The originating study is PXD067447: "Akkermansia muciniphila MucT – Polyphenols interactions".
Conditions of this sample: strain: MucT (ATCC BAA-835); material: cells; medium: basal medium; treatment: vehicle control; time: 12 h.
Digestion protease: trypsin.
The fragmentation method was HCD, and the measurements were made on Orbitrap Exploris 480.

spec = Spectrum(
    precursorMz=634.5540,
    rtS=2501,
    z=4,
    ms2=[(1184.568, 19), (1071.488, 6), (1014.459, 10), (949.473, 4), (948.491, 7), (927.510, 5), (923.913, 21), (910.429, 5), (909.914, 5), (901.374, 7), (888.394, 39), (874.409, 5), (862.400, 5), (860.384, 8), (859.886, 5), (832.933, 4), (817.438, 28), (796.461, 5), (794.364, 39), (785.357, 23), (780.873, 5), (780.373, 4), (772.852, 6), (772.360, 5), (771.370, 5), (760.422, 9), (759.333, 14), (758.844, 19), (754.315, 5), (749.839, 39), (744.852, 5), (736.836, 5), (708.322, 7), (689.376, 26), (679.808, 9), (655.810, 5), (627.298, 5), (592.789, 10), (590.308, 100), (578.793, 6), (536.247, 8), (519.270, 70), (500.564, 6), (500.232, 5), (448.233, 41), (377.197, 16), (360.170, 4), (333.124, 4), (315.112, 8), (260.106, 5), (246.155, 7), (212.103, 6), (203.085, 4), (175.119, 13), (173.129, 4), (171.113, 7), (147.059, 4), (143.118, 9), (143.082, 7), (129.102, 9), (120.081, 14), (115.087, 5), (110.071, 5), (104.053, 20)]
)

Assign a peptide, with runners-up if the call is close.
1) MNSHFHFLGIC(pam)GTAMGAVAAAMAR	90%

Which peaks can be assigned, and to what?
y1+ +R (175.12), y2+ +A (246.16), y3+ +M (377.20), y4+ +A (448.23), y5+ +A (519.27), y6+ +A (590.31), y7+ +V (689.38), y8+ +A (760.42), y9+ +G (817.44), b3+ +MNS (333.12), b6+ +HFH (754.32), b7+ +F (901.37), b8+ +L (1014.46), b9+ +G (1071.49), b9++ (536.25), b10+ +I (1184.57), b10++ (592.79), b11++ +C(pam) (679.81), b12++ +G (708.32), b13++ +T (758.84), b14++ +A (794.36), b15++ +M (859.89), b16++ +G (888.39), b17++ +A (923.91), y3-NH3+ (360.17), b3-H2O+ (315.11), b13-H2O++ (749.84), b14-H2O++ (785.36), internal AA-CO (115.09), internal AA (143.08), internal LG-CO (143.12), internal LG (171.11), internal AM (203.09), internal AMG (260.11), Imm-M (104.05), Imm-H (110.07), Imm-F (120.08), b15++ isotope (860.38)

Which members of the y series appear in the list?
y1, y2, y3, y4, y5, y6, y7, y8 and y9.

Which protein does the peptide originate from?
UDP-N-acetylmuramate (Amuc_0681, B2UPY3), residues 1 to 24.

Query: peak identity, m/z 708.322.
The peak at m/z 708.322 is b12++: the first 12 residues (MNSHFHFLGICG), charge 2+.

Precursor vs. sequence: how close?
By calculation the m/z is 634.5524, which means an error of +2.6 ppm.